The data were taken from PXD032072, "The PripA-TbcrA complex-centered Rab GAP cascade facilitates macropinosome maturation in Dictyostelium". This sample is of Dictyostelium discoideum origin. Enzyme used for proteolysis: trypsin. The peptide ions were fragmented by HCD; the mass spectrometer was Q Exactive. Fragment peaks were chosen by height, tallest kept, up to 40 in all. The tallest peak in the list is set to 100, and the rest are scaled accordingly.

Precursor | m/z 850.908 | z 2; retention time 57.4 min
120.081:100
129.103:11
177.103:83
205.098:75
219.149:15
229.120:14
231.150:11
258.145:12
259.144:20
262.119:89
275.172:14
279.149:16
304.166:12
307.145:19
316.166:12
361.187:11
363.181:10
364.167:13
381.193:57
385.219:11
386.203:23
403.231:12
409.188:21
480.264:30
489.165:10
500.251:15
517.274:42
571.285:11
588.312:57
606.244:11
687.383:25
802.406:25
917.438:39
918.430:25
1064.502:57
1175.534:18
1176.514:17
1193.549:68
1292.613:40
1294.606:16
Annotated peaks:
y2: 275.172
y3: 403.231
y4: 517.274
y5: 588.312
y6: 687.383
y7: 802.406
y8: 917.438
y9: 1064.502
y10: 1193.549
y11: 1292.613
b2: 205.098
b3: 262.119
b4: 409.188
y1-H2O: 129.103
y2-NH3: 258.145
y3-H2O: 385.219
y3-NH3: 386.203
y4-NH3: 500.251
y5-NH3: 571.285
y10-H2O: 1175.534
y10-NH3: 1176.514
a2: 177.103
a4: 381.193
internal VE: 229.120
internal GFV: 304.166
imm. F: 120.081
Putative IDs:
1) GFGFVEFDDVANQQK - 99%
Modified residues: none; Theoretical neutral mass: 1699.7842 Da; Intensity explained: 81%; Protein match: RNA-binding region RNP-1 domain-containing protein (DDB_G0284167, Q54Q30); Position in protein: 241-255; Order not fixed by the main ion series: G1-F2, Q14-K15